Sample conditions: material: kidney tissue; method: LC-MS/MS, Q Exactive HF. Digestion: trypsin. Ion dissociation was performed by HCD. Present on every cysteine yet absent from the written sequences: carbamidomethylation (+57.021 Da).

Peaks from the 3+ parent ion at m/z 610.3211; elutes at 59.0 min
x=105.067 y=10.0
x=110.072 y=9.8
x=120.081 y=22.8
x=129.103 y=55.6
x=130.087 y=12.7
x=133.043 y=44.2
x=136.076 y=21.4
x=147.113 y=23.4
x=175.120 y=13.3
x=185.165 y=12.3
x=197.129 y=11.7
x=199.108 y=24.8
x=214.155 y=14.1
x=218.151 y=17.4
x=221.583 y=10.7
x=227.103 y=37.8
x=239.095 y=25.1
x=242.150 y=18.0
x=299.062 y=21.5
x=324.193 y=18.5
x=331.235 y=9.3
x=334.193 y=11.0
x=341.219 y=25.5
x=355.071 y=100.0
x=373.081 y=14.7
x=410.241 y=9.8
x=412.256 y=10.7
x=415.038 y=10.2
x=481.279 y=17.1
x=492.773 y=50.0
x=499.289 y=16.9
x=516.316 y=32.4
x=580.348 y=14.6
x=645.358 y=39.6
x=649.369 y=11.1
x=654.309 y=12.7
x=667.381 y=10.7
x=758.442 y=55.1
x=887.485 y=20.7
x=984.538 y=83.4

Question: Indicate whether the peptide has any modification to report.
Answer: Modifications to report: none.

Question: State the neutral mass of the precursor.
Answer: In daltons, 1827.941, from (m/z − 1.00728) × 3.

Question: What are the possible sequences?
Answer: {"QLVASVSCPELEGQIAK": "99%"}

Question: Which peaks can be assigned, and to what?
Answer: 129.103 is y1-H2O, 130.087 is y1-NH3, 133.043 is imm(C(cam)), 147.113 is y1, 199.108 is int(PE-CO), 214.155 is a2, 218.151 is y2, 227.103 is int(PE), 242.150 is b2, 324.193 is b3-NH3, 331.235 is y3, 341.219 is b3, 412.256 is b4, 481.279 is b5-H2O, 492.773 is y9^2, 499.289 is b5, 516.316 is y5, 580.348 is b6-H2O, 645.358 is y6, 654.309 is int(PELEGQ), 667.381 is b7-H2O, 758.442 is y7, 887.485 is y8, 984.538 is y9

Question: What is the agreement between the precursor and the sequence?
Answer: Since the calculated m/z is 610.3206, the error works out to +0.8 ppm.

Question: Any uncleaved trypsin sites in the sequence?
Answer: No missed cleavages.